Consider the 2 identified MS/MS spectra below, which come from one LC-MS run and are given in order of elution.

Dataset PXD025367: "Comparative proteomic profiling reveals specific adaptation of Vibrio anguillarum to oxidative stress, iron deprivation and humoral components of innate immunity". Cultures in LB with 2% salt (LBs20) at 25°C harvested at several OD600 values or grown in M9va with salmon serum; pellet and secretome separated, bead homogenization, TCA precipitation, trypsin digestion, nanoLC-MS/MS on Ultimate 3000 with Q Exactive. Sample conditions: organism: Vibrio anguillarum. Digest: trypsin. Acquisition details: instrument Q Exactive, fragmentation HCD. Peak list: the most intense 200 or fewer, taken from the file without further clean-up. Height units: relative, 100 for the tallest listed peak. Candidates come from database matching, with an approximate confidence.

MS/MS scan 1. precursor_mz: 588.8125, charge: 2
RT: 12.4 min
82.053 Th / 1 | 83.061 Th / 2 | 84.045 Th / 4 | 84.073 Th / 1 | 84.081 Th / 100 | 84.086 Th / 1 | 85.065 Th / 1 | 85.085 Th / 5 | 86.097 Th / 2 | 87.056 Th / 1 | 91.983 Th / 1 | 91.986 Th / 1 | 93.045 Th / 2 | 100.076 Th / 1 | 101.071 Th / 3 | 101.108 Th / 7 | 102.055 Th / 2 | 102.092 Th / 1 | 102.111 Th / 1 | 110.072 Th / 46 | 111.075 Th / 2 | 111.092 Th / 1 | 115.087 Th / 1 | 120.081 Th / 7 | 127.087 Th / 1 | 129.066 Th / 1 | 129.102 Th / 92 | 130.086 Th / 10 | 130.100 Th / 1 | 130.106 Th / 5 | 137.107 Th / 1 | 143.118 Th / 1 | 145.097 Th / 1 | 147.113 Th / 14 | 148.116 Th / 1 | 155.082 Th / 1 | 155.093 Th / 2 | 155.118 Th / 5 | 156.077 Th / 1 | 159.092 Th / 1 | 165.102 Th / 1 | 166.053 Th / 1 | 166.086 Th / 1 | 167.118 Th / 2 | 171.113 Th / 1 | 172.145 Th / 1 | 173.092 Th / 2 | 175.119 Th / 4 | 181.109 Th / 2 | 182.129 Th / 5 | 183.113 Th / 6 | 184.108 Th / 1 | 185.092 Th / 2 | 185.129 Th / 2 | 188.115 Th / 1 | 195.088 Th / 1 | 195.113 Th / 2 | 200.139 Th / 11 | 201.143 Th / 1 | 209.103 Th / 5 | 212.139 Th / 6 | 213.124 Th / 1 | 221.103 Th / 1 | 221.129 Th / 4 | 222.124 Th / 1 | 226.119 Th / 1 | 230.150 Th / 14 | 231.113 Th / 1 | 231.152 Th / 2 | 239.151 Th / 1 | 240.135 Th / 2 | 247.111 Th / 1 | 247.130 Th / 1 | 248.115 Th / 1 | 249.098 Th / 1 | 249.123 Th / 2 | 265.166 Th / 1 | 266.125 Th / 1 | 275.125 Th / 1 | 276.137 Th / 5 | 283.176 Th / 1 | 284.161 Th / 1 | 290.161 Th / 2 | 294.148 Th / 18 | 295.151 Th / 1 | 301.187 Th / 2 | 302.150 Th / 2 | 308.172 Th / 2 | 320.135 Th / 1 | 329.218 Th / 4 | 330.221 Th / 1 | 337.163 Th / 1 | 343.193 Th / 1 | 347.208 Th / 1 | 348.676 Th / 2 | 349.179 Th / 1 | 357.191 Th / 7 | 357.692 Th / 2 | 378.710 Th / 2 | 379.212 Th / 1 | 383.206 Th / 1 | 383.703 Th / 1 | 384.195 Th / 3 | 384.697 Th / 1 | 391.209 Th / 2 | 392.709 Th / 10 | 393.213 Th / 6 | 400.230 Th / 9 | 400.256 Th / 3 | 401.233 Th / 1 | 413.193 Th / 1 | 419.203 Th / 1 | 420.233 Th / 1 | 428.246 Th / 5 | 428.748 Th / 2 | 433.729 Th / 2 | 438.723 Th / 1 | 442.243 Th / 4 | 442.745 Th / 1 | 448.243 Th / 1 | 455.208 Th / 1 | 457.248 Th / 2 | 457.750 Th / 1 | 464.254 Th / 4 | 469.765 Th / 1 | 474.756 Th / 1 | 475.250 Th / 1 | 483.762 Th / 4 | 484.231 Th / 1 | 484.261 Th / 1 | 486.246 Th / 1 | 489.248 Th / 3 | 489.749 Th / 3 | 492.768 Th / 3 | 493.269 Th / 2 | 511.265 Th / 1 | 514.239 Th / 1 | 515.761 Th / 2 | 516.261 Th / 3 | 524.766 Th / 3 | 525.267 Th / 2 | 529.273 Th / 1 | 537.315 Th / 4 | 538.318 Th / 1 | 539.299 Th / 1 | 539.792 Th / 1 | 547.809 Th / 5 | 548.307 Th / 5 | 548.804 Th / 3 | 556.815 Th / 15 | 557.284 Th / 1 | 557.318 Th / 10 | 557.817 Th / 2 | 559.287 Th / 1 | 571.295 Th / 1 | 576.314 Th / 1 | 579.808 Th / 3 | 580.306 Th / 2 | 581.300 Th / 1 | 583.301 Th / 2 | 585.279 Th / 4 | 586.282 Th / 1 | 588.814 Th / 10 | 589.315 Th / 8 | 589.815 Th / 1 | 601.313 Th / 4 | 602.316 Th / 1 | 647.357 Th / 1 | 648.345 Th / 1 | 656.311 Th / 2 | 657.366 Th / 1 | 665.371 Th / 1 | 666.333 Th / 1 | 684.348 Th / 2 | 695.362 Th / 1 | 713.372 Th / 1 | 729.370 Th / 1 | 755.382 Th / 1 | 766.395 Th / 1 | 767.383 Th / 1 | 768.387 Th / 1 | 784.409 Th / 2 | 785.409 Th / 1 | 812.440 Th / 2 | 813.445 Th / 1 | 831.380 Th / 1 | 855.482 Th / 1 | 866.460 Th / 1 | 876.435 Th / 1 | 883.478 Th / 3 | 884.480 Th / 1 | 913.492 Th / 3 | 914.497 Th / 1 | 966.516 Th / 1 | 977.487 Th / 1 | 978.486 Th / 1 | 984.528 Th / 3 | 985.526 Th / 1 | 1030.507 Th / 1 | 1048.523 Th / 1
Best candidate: KATFQHAVM(ox)K
Match probability: 0.99
Assigned peaks: 84.045 = Q-NH3 immonium; 84.081 = K-NH3 immonium; 85.085 = K-NH3 immonium isotope; 101.071 = Q immonium; 101.108 = a1; 102.111 = a1 isotope; 110.072 = H immonium; 111.075 = H immonium isotope; 120.081 = F immonium; 129.102 = y1-H2O; 130.086 = y1-NH3; 130.106 = y1-H2O isotope; 147.113 = y1; 148.116 = y1 isotope; 172.145 = a2; 182.129 = b2-H2O; 183.113 = b2-NH3; 200.139 = b2; 201.143 = b2 isotope; 230.150 = y2-CH4SO; 231.152 = y2-CH4SO isotope; 276.137 = y2-H2O; 283.176 = b3-H2O; 284.161 = b3-NH3; 294.148 = y2; 295.151 = y2 isotope; 301.187 = b3; 308.172 = internal HAV; 329.218 = y3-CH4SO; 330.221 = y3-CH4SO isotope; 337.163 = internal QHA; 348.676 = b6-NH3²⁺; 349.179 = b6-NH3²⁺ isotope; 357.191 = b6²⁺; 357.692 = b6²⁺ isotope; 383.703 = b7-H2O²⁺; 384.195 = b7-NH3²⁺; 384.697 = b7-NH3²⁺ isotope; 392.709 = b7²⁺; 393.213 = b7²⁺ isotope; 400.256 = y4-CH4SO; 413.193 = internal FQH; 433.729 = b8-NH3²⁺; 438.723 = y7²⁺; 442.243 = b8²⁺; 442.745 = b8²⁺ isotope; 455.208 = internal HAVM(ox); 457.248 = y8-CH4SO²⁺; 457.750 = y8-CH4SO²⁺ isotope; 464.254 = y4; 484.231 = internal FQHA; 489.248 = y8²⁺; 489.749 = y8²⁺ isotope; 492.768 = y9-CH4SO²⁺; 493.269 = y9-CH4SO²⁺ isotope; 514.239 = internal TFQH; 515.761 = b9²⁺; 516.261 = b9²⁺ isotope; 524.766 = y9²⁺; 525.267 = y9²⁺ isotope; 537.315 = y5-CH4SO; 538.318 = y5-CH4SO isotope; 556.815 = parent-CH4SO²⁺; 557.318 = parent-CH4SO²⁺ isotope; 557.817 = parent-CH4SO²⁺ 2nd isotope; 559.287 = b5-NH3; 576.314 = b5; 579.808 = parent-H2O²⁺; 580.306 = parent-H2O²⁺ isotope; 588.814 = parent²⁺; 589.315 = parent²⁺ isotope; 589.815 = parent²⁺ 2nd isotope; 601.313 = y5; 602.316 = y5 isotope; 665.371 = y6-CH4SO; 695.362 = b6-H2O; 713.372 = b6; 729.370 = y6; 766.395 = b7-H2O; 767.383 = b7-NH3; 768.387 = b7-NH3 isotope; 784.409 = b7; 785.409 = b7 isotope; 812.440 = y7-CH4SO; 813.445 = y7-CH4SO isotope; 855.482 = a8; 866.460 = b8-NH3; 876.435 = y7; 883.478 = b8; 884.480 = b8 isotope; 913.492 = y8-CH4SO; 914.497 = y8-CH4SO isotope; 966.516 = b9-CH4SO; 977.487 = y8; 978.486 = y8 isotope; 984.528 = y9-CH4SO; 985.526 = y9-CH4SO isotope; 1030.507 = b9; 1048.523 = y9

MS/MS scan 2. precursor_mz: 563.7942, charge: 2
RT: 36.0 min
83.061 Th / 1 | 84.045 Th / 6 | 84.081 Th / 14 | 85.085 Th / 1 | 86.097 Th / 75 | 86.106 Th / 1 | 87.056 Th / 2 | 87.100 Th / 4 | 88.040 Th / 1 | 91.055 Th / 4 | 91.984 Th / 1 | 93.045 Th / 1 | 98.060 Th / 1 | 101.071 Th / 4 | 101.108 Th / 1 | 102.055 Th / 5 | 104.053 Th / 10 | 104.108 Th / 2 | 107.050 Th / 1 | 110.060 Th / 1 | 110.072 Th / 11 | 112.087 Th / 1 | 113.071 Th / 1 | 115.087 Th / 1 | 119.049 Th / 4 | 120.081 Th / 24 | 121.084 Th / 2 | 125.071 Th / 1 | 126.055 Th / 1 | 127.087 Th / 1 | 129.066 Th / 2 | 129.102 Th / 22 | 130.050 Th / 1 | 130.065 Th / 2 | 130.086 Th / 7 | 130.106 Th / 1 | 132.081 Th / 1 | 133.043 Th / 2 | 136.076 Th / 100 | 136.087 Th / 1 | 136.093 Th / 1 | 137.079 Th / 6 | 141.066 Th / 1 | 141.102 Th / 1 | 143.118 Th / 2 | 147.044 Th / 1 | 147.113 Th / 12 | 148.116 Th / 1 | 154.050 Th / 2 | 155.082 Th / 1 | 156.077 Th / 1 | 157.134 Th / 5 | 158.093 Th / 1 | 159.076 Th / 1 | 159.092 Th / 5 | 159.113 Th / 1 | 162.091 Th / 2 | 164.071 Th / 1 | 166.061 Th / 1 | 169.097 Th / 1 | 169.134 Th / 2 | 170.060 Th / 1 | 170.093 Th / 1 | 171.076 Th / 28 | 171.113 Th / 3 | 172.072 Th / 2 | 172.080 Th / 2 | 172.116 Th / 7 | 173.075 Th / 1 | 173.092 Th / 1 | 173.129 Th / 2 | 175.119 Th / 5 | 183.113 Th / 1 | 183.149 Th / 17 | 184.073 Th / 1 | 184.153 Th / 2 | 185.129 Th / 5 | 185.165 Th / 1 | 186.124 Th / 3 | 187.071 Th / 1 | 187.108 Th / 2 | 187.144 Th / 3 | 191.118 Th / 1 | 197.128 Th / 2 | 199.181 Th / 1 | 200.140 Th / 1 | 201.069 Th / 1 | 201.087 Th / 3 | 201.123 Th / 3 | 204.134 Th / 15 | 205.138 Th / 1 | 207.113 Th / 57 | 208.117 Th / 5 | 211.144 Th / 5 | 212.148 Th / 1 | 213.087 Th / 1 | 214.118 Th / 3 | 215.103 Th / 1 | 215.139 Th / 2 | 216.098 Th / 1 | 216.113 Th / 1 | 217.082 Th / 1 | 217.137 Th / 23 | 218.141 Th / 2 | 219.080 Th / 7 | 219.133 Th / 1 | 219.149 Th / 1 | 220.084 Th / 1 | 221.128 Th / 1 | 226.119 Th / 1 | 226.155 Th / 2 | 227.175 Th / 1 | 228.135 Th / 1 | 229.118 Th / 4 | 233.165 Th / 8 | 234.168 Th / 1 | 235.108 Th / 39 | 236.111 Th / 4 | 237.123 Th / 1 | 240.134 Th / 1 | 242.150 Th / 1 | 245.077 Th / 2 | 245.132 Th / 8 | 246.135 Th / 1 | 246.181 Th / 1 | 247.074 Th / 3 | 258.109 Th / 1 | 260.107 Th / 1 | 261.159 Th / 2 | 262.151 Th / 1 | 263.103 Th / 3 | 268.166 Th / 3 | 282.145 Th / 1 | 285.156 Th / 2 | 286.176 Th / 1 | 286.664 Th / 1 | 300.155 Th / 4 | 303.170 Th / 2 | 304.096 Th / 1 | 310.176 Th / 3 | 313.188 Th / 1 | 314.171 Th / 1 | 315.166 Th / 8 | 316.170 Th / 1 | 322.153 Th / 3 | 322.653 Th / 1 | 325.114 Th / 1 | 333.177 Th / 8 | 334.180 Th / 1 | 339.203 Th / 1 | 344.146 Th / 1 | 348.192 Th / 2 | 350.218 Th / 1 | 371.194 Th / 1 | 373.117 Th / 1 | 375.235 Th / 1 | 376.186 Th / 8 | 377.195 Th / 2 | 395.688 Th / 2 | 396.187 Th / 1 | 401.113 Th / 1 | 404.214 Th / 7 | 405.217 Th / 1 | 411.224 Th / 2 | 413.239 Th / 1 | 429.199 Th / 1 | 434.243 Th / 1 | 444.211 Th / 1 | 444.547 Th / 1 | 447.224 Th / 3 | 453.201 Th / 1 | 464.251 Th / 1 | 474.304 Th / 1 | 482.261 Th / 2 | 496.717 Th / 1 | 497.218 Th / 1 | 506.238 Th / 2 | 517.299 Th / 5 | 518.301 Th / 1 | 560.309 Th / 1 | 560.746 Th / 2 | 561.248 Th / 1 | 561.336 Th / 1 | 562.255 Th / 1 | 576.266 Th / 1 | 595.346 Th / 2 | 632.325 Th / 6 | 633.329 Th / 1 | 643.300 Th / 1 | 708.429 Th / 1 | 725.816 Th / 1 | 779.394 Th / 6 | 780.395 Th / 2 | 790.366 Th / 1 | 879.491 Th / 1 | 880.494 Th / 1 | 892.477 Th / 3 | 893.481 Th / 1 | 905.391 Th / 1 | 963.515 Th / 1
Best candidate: YALFDLAEGK
Match probability: 0.99
Assigned peaks: 84.045 = E-H2O immonium; 84.081 = K-NH3 immonium; 85.085 = K-NH3 immonium isotope; 86.097 = L/I immonium; 87.100 = L/I immonium isotope; 88.040 = D immonium; 101.108 = K immonium; 102.055 = E immonium; 120.081 = F immonium; 121.084 = F immonium isotope; 129.102 = y1-H2O; 130.086 = y1-NH3; 136.076 = Y immonium; 137.079 = Y immonium isotope; 147.113 = y1; 148.116 = y1 isotope; 157.134 = internal AL-CO; 159.076 = internal EG-CO; 173.092 = internal AE-CO; 185.129 = internal AL; 186.124 = y2-H2O; 187.071 = internal EG; 187.108 = y2-NH3; 201.087 = internal AE; 201.123 = internal DL-CO; 204.134 = y2; 205.138 = y2 isotope; 207.113 = a2; 208.117 = a2 isotope; 229.118 = internal DL; 233.165 = internal LF-CO; 234.168 = internal LF-CO isotope; 235.108 = b2; 236.111 = b2 isotope; 258.109 = internal AEG; 261.159 = internal LF; 263.103 = internal FD; 300.155 = internal DLA; 314.171 = internal LAE; 315.166 = y3-H2O; 316.170 = y3-H2O isotope; 333.177 = y3; 334.180 = y3 isotope; 348.192 = b3; 371.194 = internal LAEG; 376.186 = internal LFD; 404.214 = y4; 405.217 = y4 isotope; 429.199 = internal DLAE; 447.224 = internal ALFD; 482.261 = y9²⁺; 517.299 = y5; 518.301 = y5 isotope; 632.325 = y6; 633.329 = y6 isotope; 779.394 = y7; 780.395 = y7 isotope; 892.477 = y8; 893.481 = y8 isotope; 963.515 = y9